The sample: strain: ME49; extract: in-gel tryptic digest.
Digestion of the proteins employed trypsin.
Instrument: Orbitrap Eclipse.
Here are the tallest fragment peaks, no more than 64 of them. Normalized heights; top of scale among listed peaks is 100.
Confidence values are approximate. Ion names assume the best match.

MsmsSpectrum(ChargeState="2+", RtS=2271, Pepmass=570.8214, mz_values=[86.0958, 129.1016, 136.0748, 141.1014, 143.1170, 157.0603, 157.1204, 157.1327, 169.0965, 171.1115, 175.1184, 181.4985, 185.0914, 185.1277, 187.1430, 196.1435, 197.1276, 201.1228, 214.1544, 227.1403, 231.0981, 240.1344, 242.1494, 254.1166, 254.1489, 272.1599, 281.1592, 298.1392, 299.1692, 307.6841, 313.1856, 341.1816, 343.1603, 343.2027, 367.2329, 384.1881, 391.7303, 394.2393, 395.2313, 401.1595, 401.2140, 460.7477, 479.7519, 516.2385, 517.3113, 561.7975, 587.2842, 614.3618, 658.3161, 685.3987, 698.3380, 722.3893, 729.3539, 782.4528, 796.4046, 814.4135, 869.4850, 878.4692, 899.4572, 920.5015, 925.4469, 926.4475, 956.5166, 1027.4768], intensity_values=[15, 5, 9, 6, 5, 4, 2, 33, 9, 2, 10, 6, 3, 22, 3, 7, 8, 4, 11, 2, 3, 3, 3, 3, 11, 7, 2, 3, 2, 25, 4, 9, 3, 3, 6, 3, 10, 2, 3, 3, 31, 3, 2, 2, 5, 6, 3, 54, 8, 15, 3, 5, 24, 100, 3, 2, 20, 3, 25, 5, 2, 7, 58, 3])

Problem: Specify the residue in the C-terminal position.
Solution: Arginine [R].

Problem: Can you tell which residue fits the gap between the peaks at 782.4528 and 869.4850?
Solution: With a residue mass of 87.0320, serine (S) matches the gap of 87.0322.

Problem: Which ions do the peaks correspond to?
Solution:
* 175.1184 = y1 +R
* 517.3113 = y5
* 614.3618 = y6 +P
* 307.6841 = y6^2+
* 685.3987 = y7 +A
* 343.2027 = y7^2+
* 782.4528 = y8 +P
* 391.7303 = y8^2+
* 869.4850 = y9 +S
* 956.5166 = y10 +S
* 185.1277 = b2 +AL
* 272.1599 = b3 +S
* 299.1692 = y6-17^2+
* 254.1489 = b3-18
* 341.1816 = b4-18
* 157.1327 = a2
* 141.1014 = internal PA-28
* 169.0965 = internal PA
* 185.0914 = internal SP
* 201.1228 = internal LS
* 240.1344 = internal APA
* 343.1603 = internal SSPA
* 86.0958 = imm L/I

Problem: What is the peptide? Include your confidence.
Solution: ALSSPAPAASLR
Certainty: near certain, 99%
Looks chimeric with: QIGIAAADPER, 2+, precursor 570.80. Ions: b2 242.1494, y3 401.2140, y4 516.2385, y6 658.3161, y7 729.3539, y9 899.4572